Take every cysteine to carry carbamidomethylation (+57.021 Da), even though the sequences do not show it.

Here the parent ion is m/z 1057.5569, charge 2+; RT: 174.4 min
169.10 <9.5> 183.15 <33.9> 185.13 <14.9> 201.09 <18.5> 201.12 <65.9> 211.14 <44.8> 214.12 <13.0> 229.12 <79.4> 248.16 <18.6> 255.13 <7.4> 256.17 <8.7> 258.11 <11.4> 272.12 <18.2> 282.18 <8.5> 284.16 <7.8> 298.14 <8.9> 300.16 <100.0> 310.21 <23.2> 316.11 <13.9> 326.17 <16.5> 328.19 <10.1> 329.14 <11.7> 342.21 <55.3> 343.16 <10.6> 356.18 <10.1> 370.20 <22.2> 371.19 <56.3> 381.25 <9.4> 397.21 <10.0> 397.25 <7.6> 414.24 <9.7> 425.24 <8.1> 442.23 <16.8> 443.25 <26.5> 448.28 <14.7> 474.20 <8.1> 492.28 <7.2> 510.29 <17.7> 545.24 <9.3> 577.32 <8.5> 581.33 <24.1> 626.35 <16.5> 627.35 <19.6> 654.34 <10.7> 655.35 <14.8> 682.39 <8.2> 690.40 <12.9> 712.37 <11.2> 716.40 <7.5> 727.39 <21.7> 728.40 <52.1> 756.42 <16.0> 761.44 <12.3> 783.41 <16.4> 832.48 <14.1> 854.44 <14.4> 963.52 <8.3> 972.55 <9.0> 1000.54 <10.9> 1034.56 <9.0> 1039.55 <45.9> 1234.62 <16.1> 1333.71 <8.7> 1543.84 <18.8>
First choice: DLAAAEPLVAEAMAALETVTK [confident, 99%]
Modifications: none | Elemental formula: C92H156N22O32S | Theoretical neutral mass: 2113.0977 Da | Share of listed intensity explained: 48% | Measured neutral mass: 2113.099 Da | Order not shown by the fragments: D1-L2, P7-L8, V9-E11, T18-V19, T20-K21
Explained peaks: 201.12 (a2); 214.12 (int(AAA)); 229.12 (b2); 248.16 (y2); 256.17 (int(LAA)); 272.12 (int(AAE)); 298.14 (int(AEP)); 300.16 (b3); 310.21 (int(PLV)); 343.16 (int(AAAE)); 371.19 (b4); 381.25 (int(PLVA)); 442.23 (b5); 443.25 (int(LETV)); 448.28 (y4); 510.29 (int(PLVAE)); 577.32 (y5); 581.33 (int(PLVAEA)); 690.40 (y6); 761.44 (y7); 832.48 (y8); 963.52 (y9); 1034.56 (y10); 1333.71 (y13); 1543.84 (y15)

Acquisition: The biological source of the sample is Chlamydomonas reinhardtii. Conditions of this sample: strain: M32; genotype: wild type; material: isolated cilia. The protease here was trypsin. Instrument: Q Exactive HF; fragmentation: HCD.